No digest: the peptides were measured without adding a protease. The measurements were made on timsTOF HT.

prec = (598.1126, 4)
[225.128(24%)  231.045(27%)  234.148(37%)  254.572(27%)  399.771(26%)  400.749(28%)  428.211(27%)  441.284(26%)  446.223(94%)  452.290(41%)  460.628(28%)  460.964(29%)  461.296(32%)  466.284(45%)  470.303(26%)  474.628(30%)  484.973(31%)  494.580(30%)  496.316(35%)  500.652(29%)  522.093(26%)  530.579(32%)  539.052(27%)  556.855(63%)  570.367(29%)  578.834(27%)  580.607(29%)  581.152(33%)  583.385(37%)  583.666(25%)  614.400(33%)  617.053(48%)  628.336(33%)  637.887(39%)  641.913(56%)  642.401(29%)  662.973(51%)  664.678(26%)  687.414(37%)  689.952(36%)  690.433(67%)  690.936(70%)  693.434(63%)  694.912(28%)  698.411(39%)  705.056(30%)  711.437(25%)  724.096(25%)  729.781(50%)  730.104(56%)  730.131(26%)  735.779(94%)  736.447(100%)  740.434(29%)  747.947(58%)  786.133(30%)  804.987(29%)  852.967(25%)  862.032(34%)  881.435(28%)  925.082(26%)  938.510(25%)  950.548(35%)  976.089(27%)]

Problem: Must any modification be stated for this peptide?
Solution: None to report.

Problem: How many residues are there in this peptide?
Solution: 22 residues.

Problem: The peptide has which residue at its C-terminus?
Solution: K = lysine.

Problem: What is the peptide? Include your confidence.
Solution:
  ALQDLKLLDPGIIAKLKIPDSK: highly likely, 90%

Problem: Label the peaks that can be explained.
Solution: 234.148 y2+; 400.749 y7++; 428.211 b4+; 446.223 y4+; 452.290 int PGIIA; 460.628 y13+++; 460.964 y13+++ M+1; 461.296 y13+++ M+2; 556.855 y10++; 617.053 y17+++; 641.913 y12++; 687.414 y6+; 690.433 y13++; 690.936 y13++ M+1; 735.779 y20+++; 747.947 y14++; 925.082 y17++

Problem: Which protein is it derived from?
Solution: U8 snoRNA-decapping enzyme (Nudt16, Q6P3D0), residues 174 to 195.